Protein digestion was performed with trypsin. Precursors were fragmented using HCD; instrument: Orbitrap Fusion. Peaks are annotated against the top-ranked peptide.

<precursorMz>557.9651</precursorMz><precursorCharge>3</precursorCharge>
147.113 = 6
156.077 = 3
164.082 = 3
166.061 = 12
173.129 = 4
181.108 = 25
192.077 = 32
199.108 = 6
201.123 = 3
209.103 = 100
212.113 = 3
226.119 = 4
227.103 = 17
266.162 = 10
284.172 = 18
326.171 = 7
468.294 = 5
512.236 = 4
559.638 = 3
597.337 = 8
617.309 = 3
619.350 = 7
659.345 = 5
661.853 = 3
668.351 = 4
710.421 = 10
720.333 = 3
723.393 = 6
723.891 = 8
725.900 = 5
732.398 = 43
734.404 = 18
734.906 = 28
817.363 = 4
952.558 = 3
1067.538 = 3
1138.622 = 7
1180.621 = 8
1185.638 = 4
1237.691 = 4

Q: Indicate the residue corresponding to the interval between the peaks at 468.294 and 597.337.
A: Between the peaks lies a gap of 129.043, matching glutamate (E), for which the residue mass is 129.043.

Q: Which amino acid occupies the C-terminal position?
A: Lysine, i.e. K.

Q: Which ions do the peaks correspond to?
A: 147.113: y1 +K, 284.172: y2 +H, 468.294: y4 +AI, 597.337: y5 +E, 710.421: y6 +L, 952.558: y8 +NK, 1138.622: y10 +GE, 1237.691: y11 +V, 619.350: y11(2+), 732.398: y13(2+) +PE, 209.103: b2 +AH, 720.333: b7, 266.162: y2-18, 723.393: y13-18(2+), 723.891: y13-17(2+), 181.108: a2, 199.108: internal PE-28, 227.103: internal PE, 326.171: internal PEV, 512.236: internal PEVGE

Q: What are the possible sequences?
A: AHPEVGENKLEAIHK 99%

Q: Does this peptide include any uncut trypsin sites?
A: 1 missed: after K9.

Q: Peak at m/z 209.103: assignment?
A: That peak, m/z 209.103, is b2: the first 2 residues (AH), charge 1+.

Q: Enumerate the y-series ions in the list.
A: y1, y2, y4, y5, y6, y8, y10, y11 and y13.

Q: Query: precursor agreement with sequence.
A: From the calculated m/z, 557.9653, an error of -0.3 ppm follows.